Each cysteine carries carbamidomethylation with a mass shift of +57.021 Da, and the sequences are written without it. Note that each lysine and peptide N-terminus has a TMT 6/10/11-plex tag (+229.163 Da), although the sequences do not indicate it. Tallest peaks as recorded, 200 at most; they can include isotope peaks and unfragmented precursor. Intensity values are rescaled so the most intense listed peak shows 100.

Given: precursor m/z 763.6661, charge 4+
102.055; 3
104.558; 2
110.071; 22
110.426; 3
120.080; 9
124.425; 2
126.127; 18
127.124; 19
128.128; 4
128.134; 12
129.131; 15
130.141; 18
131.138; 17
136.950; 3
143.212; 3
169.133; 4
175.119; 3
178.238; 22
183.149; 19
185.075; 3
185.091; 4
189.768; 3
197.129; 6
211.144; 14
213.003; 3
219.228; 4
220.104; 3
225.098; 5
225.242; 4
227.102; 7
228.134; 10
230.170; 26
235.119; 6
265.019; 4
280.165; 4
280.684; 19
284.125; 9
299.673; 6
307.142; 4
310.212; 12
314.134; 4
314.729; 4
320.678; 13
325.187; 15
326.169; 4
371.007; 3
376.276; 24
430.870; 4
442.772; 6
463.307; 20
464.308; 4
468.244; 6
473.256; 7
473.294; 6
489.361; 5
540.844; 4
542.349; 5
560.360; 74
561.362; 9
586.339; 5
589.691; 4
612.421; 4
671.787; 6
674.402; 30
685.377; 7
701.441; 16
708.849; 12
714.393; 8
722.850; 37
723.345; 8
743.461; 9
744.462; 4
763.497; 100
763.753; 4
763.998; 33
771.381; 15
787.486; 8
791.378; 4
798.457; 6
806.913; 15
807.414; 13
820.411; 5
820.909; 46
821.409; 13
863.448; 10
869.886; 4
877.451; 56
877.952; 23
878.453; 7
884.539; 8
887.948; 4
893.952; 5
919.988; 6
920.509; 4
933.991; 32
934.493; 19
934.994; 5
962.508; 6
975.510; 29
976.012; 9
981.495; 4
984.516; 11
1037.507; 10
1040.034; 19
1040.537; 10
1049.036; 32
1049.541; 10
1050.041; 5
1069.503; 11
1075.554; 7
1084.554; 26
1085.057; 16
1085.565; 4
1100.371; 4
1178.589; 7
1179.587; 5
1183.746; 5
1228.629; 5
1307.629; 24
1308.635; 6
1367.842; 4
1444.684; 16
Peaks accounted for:
immonium E: 102.055
immonium H: 110.071
immonium F: 120.080
tag reporter: 126.127
tag reporter: 127.124
tag reporter: 128.128
tag reporter: 128.134
tag reporter: 129.131
tag reporter: 130.141
tag reporter: 131.138
int(PV-CO): 169.133
int(PL-CO): 183.149
int(PS): 185.091
int(PV): 197.129
int(PL): 211.144
int(LN): 228.134
intact tag: 230.170
int(HP): 235.119
y3(2+): 280.684
int(PVL): 310.212
int(PLN): 325.187
y1: 376.276
y6(2+): 442.772
y2: 463.307
y2+i: 464.308
b2: 473.256
y3-H2O: 542.349
y3: 560.360
y3+i: 561.362
b3: 586.339
y4: 674.402
b4: 714.393
b10(2+): 722.850
b10(2+)+i: 723.345
b11(2+): 771.381
y5: 787.486
b12(2+): 820.909
b12(2+)+i: 821.409
b13(2+): 877.451
b13(2+)+i: 877.952
b13(2+)+2i: 878.453
y6: 884.539
b14(2+): 933.991
b14(2+)+i: 934.493
b14(2+)+2i: 934.994
b6: 962.508
b15-H2O(2+): 975.510
b15-H2O(2+)+i: 976.012
b15(2+): 984.516
b16-H2O(2+): 1040.034
b16-H2O(2+)+i: 1040.537
b16(2+): 1049.036
b16(2+)+i: 1049.541
b16(2+)+2i: 1050.041
b17-H2O(2+): 1075.554
b17(2+): 1084.554
b17(2+)+i: 1085.057
b17(2+)+2i: 1085.565
b8: 1178.589
b8+i: 1179.587
b9: 1307.629
b9+i: 1308.635
b10: 1444.684
ID: DQLQTFSEEHPVLLTEAPLNPSK
Confidence: 99%
Close rivals: n/a
Modifications: only the fixed ones
Calculated monoisotopic mass: 3050.6330 Da
Matched intensity: 68%
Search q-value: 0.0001
Observed mass: 3050.635 Da

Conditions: Organism(s): Felis catus. The digestion used trypsin. MS instrument: Orbitrap Fusion Lumos.